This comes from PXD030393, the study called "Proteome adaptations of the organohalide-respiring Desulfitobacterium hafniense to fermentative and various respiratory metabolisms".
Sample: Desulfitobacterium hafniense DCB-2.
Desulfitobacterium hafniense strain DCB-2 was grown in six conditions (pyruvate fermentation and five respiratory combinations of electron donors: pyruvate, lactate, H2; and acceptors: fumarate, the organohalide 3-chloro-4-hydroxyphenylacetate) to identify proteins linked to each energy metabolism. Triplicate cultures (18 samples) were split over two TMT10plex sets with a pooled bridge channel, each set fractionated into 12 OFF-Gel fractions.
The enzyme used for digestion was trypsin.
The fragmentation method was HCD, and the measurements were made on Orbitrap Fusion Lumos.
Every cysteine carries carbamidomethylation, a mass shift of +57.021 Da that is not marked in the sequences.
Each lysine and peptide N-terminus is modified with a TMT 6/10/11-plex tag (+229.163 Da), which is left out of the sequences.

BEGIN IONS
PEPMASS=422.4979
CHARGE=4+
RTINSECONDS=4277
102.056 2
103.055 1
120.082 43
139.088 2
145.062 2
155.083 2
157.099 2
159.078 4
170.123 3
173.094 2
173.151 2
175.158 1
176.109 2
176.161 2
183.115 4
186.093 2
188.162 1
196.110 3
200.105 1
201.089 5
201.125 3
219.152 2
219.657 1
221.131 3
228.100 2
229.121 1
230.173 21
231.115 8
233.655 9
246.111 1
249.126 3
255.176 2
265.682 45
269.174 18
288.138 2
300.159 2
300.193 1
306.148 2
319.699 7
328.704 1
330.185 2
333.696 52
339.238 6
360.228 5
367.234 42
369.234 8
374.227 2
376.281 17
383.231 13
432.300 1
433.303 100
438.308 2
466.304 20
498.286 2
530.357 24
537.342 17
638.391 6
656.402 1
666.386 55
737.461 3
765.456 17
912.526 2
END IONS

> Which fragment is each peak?
102.056  imm(E)
120.082  imm(F)
145.062  GS internal
155.083  PG internal
159.078  TG internal
173.094  AE-CO internal
201.089  AE internal
201.125  EV-CO internal
221.131  FT-CO internal
228.100  TGS-H2O internal
229.121  EV internal
230.173  whole tag
231.115  FT-H2O internal
233.655  b2++
246.111  TGS internal
249.126  FT internal
265.682  y3++
269.174  b3++
288.138  FTG-H2O internal
300.159  VAE internal
300.193  y4-H2O++
306.148  FTG internal
328.704  y5-H2O++
333.696  b4++
339.238  a1
367.234  b1
374.227  b5-H2O++
376.281  y1
383.231  b5++
433.303  y2
438.308  a2
466.304  b2
498.286  b7-H2O++
530.357  y3
537.342  b3
638.391  a4
656.402  y5-H2O
666.386  b4
737.461  a5
765.456  b5
912.526  b6

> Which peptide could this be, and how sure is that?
{"HVAEVFTGSPGK": "firm"}